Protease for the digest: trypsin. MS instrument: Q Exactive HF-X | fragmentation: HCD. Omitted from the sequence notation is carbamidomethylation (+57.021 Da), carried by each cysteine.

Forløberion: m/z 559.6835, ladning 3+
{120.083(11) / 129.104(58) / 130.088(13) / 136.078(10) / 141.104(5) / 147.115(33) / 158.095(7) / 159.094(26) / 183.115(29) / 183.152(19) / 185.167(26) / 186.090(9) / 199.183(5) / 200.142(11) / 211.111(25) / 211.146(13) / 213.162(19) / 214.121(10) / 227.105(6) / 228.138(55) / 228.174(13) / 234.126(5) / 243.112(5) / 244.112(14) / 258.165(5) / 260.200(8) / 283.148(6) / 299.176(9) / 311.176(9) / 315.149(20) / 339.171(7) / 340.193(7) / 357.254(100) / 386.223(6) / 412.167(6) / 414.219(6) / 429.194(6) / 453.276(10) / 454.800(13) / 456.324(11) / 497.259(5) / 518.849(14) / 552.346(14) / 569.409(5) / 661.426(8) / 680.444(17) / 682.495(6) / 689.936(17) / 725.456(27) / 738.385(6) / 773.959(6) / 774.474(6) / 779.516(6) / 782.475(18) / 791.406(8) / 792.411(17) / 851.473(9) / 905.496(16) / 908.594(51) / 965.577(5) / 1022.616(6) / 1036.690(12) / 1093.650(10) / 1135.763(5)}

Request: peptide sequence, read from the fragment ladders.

The precursor m/z of 559.6835 at charge 3+ translates to a neutral mass of 1676.029 Da.

y series | from C-terminus | start H2O + H+ (19.018):
y1 147.115: +128.097 = K
y2 260.200: +113.085 = L/I
y3 357.254: +97.054 = P
y4 456.324: +99.070 = V
y5 569.409: +113.085 = L/I
y6 682.495: +113.086 = L/I
y8 908.594: +226.099 = a gap consistent with E + P
y9 1036.690: +128.096 = K
y10 1135.763: +99.073 = V
Difference between MH+ and the last y ion: 541.27 = a stretch that the mass alone does not identify

b ions, from the N-terminus, starting at a proton (1.007):
b2 228.138: +227.131 = a gap consistent with A + R, or L/I + N, or Q + V
b3 299.176: +71.038 = A

The complement of y 1135.763 lies 243.10 from b 299.176: a gap consistent with D + K, or D + Q, or E + N, or G + W

So far the sequence reads [227.131 Da]A[243.10 Da]VK[226.099 Da]LLVPLK, with masses in place of the unread parts. I and L are not distinguished.

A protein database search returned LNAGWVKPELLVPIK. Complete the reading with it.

227.131 Da is LN, whose residues add up to 227.127.
243.10 Da is GW, whose residues add up to 243.101.
226.099 Da is PE, whose residues add up to 226.095.
Calculated mass 1676.003 Da; observed 1676.029 Da.

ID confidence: 99%
Fragment matches:
147.12 → y1
260.20 → y2
357.25 → y3
456.32 → y4
569.41 → y5
682.50 → y6
908.59 → y8
454.80 → y8²⁺
1036.69 → y9
518.85 → y9²⁺
1135.76 → y10
661.43 → y11²⁺
689.94 → y12²⁺
725.46 → y13²⁺
782.48 → y14²⁺
228.14 → b2
299.18 → b3
129.10 → y1-H2O
130.09 → y1-NH3
773.96 → y14-NH3²⁺
211.11 → b2-NH3
339.17 → b4-NH3
200.14 → a2
158.10 → int(NA-CO)
183.15 → int(PI-CO)
185.17 → int(LV-CO)
186.09 → int(NA)
211.15 → int(PI)
213.16 → int(LV)
227.11 → int(PE)
228.17 → int(VK)
243.11 → int(NAG)
244.11 → int(GW)
315.15 → int(AGW)
340.19 → int(PEL)
414.22 → int(AGWV)
429.19 → int(NAGW)
453.28 → int(PELL)
552.35 → int(PELLV)
159.09 → imm W